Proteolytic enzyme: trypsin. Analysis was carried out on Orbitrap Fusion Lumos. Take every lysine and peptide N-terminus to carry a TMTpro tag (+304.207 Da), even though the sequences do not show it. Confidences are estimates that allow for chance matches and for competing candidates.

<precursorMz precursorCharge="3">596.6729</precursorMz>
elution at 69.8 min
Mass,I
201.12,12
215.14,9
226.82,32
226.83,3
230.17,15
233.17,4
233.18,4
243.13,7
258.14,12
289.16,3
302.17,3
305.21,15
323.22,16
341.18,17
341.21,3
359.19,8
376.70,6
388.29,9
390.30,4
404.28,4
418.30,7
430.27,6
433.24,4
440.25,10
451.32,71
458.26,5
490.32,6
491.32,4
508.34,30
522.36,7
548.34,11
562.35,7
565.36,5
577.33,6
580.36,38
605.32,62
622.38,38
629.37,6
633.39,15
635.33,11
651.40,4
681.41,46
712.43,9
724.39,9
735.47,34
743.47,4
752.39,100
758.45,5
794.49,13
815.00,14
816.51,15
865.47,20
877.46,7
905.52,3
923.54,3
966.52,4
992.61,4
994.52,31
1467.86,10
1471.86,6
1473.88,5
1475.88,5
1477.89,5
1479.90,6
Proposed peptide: NGEFIEITEK
Assignment confidence: confident, 99%
Chemical formula: C68[13C]14H132N14[15N]4O25
Calculated mass: 1786.9962 Da
Measured neutral mass: 1786.997 Da
Stretches of unproven order: N1-E3
Ion assignments:
IT internal	215.14
IE internal	243.13
tag ion	305.21
y3++	341.21
y1	451.32
y2-H2O	562.35
a3	577.33
y2	580.36
b3	605.32
y3	681.41
a4	724.39
b4	752.39
y4	794.49
b5	865.47
y5-H2O	905.52
y5	923.54
a6	966.52
b6	994.52